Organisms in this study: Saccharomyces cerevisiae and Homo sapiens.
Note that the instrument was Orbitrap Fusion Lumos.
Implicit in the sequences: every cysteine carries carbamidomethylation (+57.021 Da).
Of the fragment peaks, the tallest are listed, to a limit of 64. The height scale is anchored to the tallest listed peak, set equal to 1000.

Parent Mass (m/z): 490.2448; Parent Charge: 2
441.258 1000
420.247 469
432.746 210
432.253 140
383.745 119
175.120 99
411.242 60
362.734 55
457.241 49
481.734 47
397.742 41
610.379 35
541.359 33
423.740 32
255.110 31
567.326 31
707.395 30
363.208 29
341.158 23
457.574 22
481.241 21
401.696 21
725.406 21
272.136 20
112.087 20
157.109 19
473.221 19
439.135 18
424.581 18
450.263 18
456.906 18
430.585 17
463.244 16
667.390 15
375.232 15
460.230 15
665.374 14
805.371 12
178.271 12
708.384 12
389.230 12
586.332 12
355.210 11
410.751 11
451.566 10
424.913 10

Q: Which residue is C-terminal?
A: Arginine, symbol R.

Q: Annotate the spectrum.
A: 175.120 = y1 +R, 541.359 = y4 +PLR, 272.136 = b2 +DR, 439.135 = b3 +S(ph), 805.371 = b6 +PLR, 157.109 = y1-H2O, 610.379 = y5-H3PO4, 383.745 = y6-H3PO4(2+), 255.110 = b2-NH3, 341.158 = b3-H3PO4, 707.395 = b6-H3PO4, 441.258 = p-H3PO4(2+), 481.241 = p-H2O(2+), 481.734 = p-NH3(2+), 112.087 = R-NH3 immonium

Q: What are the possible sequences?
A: DRS(ph)PLRR
Confidence: 0.99
Close rivals: -

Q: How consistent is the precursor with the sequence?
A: The deviation from the calculated m/z of 490.2453 is -1.0 ppm.

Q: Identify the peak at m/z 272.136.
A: Assignment for m/z 272.136: b2, i.e. the first 2 residues (DR), charge 1+.

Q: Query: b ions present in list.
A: b2, b3 and b6.

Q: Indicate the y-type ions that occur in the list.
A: y1 and y4.